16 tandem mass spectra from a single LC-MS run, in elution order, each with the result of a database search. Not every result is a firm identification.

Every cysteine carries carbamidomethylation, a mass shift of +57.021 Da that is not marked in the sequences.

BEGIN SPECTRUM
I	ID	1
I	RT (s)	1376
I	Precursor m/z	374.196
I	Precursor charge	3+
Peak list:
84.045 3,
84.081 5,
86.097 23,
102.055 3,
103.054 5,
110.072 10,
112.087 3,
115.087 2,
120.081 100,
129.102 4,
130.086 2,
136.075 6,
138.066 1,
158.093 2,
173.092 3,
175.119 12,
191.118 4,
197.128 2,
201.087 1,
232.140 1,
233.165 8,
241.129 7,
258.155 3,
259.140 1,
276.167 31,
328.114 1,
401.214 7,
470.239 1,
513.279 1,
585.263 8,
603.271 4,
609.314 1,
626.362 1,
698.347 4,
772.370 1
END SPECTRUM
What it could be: {"FITRPDDTR": "90%"}
Explained intensity: 73%
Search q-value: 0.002
Ion assignments:
mz,ion
86.097,imm L/I
112.087,imm R-NH3
120.081,imm F
158.093,y1-NH3
175.119,y1
233.165,a2
258.155,y2-H2O
259.140,y2-NH3
276.167,y2
328.114,internal PDD
470.239,internal TRPD
585.263,y5-H2O
603.271,y5

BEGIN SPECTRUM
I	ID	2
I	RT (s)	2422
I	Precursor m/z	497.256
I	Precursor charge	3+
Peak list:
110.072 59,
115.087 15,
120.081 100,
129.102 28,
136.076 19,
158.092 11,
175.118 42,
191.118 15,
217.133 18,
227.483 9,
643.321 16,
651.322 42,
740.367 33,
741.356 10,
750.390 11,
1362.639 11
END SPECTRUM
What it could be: {"HVREEVPFYTGR": "90%"}
Explained intensity: 76%
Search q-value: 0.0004
Source protein: Coproheme decarboxylase (chdC, A0A4Y3QR01)
Ion assignments:
mz,ion
110.072,imm H
120.081,imm F
136.076,imm Y
158.092,y1-NH3
175.118,y1
643.321,y5
651.322,b5
740.367,y6
750.390,b6

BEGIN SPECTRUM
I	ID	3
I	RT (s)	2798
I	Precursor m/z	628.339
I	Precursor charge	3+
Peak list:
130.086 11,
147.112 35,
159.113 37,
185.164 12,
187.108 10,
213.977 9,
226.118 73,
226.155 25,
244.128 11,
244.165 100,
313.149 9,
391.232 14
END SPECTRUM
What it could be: {"GSVISVGQKEHEQIFPK": "90%"}
Explained intensity: 91%
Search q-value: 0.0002
Ion assignments:
mz,ion
130.086,y1-NH3
147.112,y1
159.113,internal SV-CO
187.108,internal SV
226.118,b3-H2O
226.155,y2-H2O
244.128,b3
244.165,y2
391.232,y3

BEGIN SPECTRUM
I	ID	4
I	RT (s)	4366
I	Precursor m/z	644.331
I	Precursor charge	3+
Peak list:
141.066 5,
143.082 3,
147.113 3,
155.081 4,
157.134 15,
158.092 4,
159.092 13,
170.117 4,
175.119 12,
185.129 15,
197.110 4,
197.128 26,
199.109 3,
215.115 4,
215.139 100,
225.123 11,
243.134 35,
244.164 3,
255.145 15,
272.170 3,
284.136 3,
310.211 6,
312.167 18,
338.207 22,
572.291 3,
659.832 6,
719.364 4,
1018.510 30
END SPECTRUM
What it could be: {"ELIAADSGRPTTFGWGPR": "90%"}
Explained intensity: 84%
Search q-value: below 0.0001
Ion assignments:
mz,ion
143.082,internal AA
155.081,internal GP
157.134,internal IA-CO
158.092,y1-NH3
159.092,imm W
175.119,y1
185.129,internal IA
199.109,internal PT
215.139,a2
225.123,b2-H2O
243.134,b2
255.145,y2-NH3
272.170,y2
312.167,y3-NH3
338.207,b3-H2O
572.291,y5
659.832,y12++
719.364,y6
1018.510,y9

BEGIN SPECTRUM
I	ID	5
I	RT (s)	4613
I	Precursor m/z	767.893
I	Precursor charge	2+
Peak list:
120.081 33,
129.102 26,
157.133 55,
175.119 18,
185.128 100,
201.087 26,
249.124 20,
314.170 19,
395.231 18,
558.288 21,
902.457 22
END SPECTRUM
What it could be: {"IAEFTASGTVYTFK": "90%"}
Explained intensity: 95%
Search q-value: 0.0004
Ion assignments:
mz,ion
120.081,imm F
129.102,y1-H2O
157.133,a2
185.128,b2
201.087,internal AE
249.124,internal FT
314.170,b3
395.231,y3
558.288,y4
902.457,y8

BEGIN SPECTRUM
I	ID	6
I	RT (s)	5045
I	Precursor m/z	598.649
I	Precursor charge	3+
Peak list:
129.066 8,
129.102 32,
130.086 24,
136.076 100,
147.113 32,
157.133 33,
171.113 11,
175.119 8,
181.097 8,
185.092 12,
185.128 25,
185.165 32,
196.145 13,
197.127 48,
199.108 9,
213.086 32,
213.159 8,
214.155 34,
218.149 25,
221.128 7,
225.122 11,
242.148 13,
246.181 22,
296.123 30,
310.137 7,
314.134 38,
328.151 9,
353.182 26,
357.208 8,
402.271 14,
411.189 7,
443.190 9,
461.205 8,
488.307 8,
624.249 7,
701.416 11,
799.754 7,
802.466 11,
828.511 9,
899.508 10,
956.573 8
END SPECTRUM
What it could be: {"IAPDTFYSPTEAVAIAK": "80%", "VAPDTFYTPTEAVALAK": "10%"}
Different peptides fit this precursor.
Ion assignments under the best match:
mz,ion
129.102,y1-H2O
130.086,y1-NH3
136.076,imm Y
147.113,y1
157.133,a2
185.128,b2
218.149,y2
242.148,internal AVA
296.123,internal PDT-H2O
310.137,internal PTE-H2O
314.134,internal PDT
328.151,internal PTE
402.271,y4
461.205,internal PDTF
701.416,y7
802.466,y8
899.508,y9

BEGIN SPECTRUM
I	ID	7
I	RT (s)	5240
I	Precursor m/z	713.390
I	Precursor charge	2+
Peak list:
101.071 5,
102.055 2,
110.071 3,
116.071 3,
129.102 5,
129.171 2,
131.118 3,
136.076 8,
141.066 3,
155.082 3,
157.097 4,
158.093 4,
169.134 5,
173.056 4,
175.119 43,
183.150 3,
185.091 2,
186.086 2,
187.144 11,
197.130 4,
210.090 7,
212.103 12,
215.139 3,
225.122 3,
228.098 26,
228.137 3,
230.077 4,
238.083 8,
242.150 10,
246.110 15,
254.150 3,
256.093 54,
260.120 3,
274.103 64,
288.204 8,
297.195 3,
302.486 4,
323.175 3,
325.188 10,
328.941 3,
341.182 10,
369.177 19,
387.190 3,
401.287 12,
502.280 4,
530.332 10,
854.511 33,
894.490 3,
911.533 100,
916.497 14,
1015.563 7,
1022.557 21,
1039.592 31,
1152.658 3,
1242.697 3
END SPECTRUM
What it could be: {"DGTLQGPNLELLR": "99%"}
Explained intensity: 76%
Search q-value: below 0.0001
Ion assignments:
mz,ion
101.071,imm Q
102.055,imm E
155.082,internal GP
158.093,y1-NH3
173.056,b2
175.119,y1
186.086,internal QG
187.144,internal TL-CO
197.130,internal TL-H2O
212.103,internal PN
215.139,internal TL
228.137,internal NL
242.150,internal LQ
246.110,a3
256.093,b3-H2O
274.103,b3
288.204,y2
325.188,internal PNL
369.177,b4-H2O
387.190,b4
401.287,y3
530.332,y4
854.511,y7
911.533,y8
1022.557,y9-NH3
1039.592,y9
Further peaks fit a co-eluting peptide: SPGGLVTALEPVMR/2 at m/z 713.89, with b2 185.091, y4 502.280, y8 916.497, y9 1015.563, y12 1242.697

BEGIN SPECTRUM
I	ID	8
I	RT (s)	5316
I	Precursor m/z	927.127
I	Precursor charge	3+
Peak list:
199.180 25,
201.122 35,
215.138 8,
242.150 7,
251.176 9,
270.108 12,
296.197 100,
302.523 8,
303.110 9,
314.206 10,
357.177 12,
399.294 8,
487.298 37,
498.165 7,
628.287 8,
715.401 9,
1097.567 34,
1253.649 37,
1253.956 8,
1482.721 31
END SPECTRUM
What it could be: {"VTLIGADPDGMNINDGVGSTHLDQLAR": "90%"}
Explained intensity: 82%
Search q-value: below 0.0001
Ion assignments:
mz,ion
201.122,b2
215.138,internal TL
242.150,internal QL
270.108,internal PDG
296.197,b3-H2O
303.110,internal GMN
314.206,b3
357.177,internal LDQ
487.298,y4
715.401,y6
1097.567,y10
1253.649,y12
1482.721,y14

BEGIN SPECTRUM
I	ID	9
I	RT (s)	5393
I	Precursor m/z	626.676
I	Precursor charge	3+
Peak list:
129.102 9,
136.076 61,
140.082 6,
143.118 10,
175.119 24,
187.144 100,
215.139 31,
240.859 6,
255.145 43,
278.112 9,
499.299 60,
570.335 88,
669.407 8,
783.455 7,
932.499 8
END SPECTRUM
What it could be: {"TLVDKDIFYNVAGGLPR": "90%"}
Explained intensity: 93%
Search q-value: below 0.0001
Ion assignments:
mz,ion
136.076,imm Y
175.119,y1
187.144,a2
215.139,b2
255.145,y2-NH3
278.112,internal YN
499.299,y5
570.335,y6
669.407,y7
783.455,y8
932.499,b8

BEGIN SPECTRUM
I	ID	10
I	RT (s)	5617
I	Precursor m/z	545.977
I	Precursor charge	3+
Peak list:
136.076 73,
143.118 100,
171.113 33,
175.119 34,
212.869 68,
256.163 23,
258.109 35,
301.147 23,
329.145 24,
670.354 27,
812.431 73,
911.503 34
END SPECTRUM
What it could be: {"VAIADAALVAAASLSHR": "90%"}
Explained intensity: 74%
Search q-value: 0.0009
Ion assignments:
mz,ion
143.118,a2
171.113,b2
175.119,y1
256.163,internal AIA
258.109,internal ADA
301.147,internal AAAS
329.145,internal ADAA
670.354,y6
812.431,y8
911.503,y9

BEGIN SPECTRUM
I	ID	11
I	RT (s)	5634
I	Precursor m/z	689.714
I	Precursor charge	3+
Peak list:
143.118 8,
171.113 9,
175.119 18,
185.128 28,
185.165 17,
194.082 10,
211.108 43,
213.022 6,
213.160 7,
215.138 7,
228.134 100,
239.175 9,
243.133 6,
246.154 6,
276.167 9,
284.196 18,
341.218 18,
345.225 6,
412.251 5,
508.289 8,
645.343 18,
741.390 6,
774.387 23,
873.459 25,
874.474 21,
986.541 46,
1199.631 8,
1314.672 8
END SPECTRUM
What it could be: {"VQIAVLEDNVLVEHYVAR": "99%"}
Explained intensity: 88%
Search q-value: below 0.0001
Ion assignments:
mz,ion
143.118,internal AV-CO
171.113,internal AV
175.119,y1
185.128,internal IA
185.165,internal VL-CO
211.108,b2-NH3
213.160,internal VL
215.138,internal LE-CO
228.134,b2
243.133,internal LE
246.154,y2
284.196,internal IAV
341.218,b3
345.225,y3
412.251,b4
508.289,y4
645.343,y5
774.387,y6
873.459,y7
986.541,y8
1199.631,y10
1314.672,y11

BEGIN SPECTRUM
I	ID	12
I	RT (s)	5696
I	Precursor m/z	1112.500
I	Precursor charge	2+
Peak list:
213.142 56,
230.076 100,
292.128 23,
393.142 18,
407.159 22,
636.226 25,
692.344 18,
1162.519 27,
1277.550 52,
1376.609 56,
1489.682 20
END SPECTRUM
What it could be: {"DNYQDVLVDSGYYTESDLK": "90%"}
Explained intensity: 81%
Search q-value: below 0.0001
Ion assignments:
mz,ion
230.076,b2
292.128,internal YQ
393.142,b3
636.226,b5
692.344,y6
1162.519,y10
1277.550,y11
1376.609,y12
1489.682,y13

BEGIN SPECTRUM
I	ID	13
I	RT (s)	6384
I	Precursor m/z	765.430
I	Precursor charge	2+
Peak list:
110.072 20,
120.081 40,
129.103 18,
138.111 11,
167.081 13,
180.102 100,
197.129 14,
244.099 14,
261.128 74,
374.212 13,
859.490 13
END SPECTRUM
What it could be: {"LM[+15.9949]LANLAAALFTHK": "60%"}
Ion assignments:
mz,ion
110.072,imm H
120.081,imm F
129.103,y1-H2O
197.129,b2-CH4SO
261.128,b2
374.212,b3

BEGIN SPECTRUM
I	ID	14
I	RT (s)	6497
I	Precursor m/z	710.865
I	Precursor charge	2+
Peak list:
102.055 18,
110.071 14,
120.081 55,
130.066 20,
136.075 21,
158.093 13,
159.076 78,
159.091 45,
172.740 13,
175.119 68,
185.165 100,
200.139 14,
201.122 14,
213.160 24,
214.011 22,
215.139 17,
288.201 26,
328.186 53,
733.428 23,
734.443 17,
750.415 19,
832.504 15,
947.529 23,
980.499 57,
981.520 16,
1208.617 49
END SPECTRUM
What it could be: {"TGEWDVGQLFLR": "99%"}
Explained intensity: 44%
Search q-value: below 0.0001
Ion assignments:
mz,ion
102.055,imm E
120.081,imm F
158.093,y1-NH3
159.076,b2
159.091,imm W
175.119,y1
288.201,y2
733.428,y6
832.504,y7
947.529,y8
Further peaks fit a co-eluting peptide: LVDLTEYVAERL/2 at m/z 710.89, with b2 213.160, b3 328.186, y6 750.415, y8 980.499, y10 1208.617

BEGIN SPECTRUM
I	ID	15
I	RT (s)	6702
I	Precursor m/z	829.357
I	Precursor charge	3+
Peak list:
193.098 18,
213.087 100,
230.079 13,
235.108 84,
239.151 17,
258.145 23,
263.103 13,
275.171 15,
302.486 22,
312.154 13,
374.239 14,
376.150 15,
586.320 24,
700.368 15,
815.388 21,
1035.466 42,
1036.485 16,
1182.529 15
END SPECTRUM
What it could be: {"DFGNFANPDYYFGYDNPDVQK": "90%"}
Explained intensity: 85%
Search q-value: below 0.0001
Ion assignments:
mz,ion
213.087,internal PD
230.079,internal DN
235.108,a2
258.145,y2-NH3
263.103,b2
275.171,y2
312.154,internal PDV
374.239,y3
376.150,internal PDY
586.320,y5
700.368,y6
815.388,y7
1035.466,y9
1182.529,y10

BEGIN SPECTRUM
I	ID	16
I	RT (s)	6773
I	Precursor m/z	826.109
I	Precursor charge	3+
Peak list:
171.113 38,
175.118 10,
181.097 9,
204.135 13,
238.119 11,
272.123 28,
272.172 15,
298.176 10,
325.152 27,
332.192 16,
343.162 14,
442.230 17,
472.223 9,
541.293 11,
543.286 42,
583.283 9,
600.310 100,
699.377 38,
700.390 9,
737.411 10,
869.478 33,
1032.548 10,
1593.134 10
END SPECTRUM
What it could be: {"VAVDGVTLTVPTGSFYGLVGPNGAGK": "90%"}
Explained intensity: 79%
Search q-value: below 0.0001
Ion assignments:
mz,ion
171.113,b2
204.135,y2
272.123,internal VDG
298.176,internal TVP
332.192,y4
343.162,internal AVDG
442.230,b5
541.293,b6
543.286,y6
583.283,y7-NH3
600.310,y7
699.377,y8
737.411,b8-H2O
869.478,y10
1032.548,y11

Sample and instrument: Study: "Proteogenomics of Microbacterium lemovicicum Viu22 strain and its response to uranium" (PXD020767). Source species: Microbacterium sp. LEw-1055. Shotgun proteomics of the bacterium Microbacterium lemovicicum Viu22 exposed to 10 µM uranyl nitrate versus an untreated control, sampled at 30 min, 4 h and 24 h. Proteins were identified against a database derived from the strain's complete genome. Sample conditions: strain: Viu22. Cleavage enzyme: trypsin. Spectra from Q Exactive HF.